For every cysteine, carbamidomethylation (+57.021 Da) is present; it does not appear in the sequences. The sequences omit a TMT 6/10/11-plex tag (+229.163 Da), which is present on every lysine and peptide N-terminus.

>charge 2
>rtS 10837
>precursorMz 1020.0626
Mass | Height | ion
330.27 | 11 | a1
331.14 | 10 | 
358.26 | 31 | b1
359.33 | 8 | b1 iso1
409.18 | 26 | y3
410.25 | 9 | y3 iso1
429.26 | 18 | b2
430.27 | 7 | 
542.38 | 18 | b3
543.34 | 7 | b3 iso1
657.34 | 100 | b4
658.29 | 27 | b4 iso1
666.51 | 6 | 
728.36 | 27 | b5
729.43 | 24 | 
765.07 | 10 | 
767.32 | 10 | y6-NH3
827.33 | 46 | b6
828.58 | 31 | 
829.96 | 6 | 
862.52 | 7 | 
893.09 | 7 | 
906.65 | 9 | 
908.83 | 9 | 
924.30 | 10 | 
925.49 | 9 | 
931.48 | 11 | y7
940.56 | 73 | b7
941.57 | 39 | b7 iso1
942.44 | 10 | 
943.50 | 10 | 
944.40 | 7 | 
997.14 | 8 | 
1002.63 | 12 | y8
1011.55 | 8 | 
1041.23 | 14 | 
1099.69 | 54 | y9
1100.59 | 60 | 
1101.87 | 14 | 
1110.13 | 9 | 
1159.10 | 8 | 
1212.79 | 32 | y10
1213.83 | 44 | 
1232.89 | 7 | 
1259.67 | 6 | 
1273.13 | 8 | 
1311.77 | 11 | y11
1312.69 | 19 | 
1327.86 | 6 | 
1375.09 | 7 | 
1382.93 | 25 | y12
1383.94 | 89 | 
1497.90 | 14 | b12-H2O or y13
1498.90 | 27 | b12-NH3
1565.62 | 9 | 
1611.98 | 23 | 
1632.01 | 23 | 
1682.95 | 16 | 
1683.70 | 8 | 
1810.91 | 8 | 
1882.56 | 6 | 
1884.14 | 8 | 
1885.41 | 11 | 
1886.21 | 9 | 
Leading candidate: QALDAVIPAFLFDSFR
How sure: 99%
Monoisotopic mass: 2038.1091 Da | Matched intensity: 51% | From protein: WASH complex subunit 5 (PAPYR_7328, A0ABQ8UDC0) | Position in protein: 1197-1212 | Measured neutral mass: 2038.111 Da | Stretches of unproven order: F10-D13, S14-R16

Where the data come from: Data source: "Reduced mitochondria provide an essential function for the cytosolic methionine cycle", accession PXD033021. Organism of origin: Paratrimastix pyriformis. The protease used was trypsin. Spectra were recorded on Orbitrap Fusion using CID fragmentation. The fragment scans are low resolution (about ±0.5 m/z).